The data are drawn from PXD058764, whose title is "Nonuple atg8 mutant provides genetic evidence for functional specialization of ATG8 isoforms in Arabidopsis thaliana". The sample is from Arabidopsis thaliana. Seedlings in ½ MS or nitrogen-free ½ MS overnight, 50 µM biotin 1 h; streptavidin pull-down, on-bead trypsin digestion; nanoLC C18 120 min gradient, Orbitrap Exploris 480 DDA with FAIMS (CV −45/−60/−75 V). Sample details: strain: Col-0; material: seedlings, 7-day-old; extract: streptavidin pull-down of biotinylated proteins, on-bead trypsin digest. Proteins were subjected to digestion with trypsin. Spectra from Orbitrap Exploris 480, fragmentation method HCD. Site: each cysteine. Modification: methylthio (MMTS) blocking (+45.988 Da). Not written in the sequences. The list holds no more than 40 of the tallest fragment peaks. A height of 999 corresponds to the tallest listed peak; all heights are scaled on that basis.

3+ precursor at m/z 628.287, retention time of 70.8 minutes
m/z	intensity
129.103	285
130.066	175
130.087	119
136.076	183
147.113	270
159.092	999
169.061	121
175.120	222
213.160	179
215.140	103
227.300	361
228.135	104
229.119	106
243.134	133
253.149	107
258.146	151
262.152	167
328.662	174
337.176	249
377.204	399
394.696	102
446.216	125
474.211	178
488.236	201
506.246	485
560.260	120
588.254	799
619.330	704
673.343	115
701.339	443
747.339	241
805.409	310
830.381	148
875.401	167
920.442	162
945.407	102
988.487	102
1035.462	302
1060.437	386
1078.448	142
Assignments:
y1-H2O: 129.103
y1-NH3: 130.087
y1: 147.113
immonium W: 159.092
b2-H2O: 169.061
IE-CO internal: 215.140
NI internal: 228.135
IE internal: 243.134
y2-H2O: 258.146
y3: 377.204
y6-NH3++: 394.696
b5-H2O: 474.211
y4-H2O: 488.236
y4: 506.246
b6-H2O: 588.254
y5: 619.330
b7-H2O: 701.339
y6: 805.409
b8-H2O: 830.381
y7: 920.442
b9-H2O: 945.407
y8: 1035.462
b10-H2O: 1060.437
b10: 1078.448
Best hit: EGPAHNIEDDWLETEK
Match probability: 90%
Modified residues: none
Monoisotopic mass: 1881.8381 Da
Observed mass: 1881.839 Da
Residues whose order the peaks leave open: E1-E8, T14-E15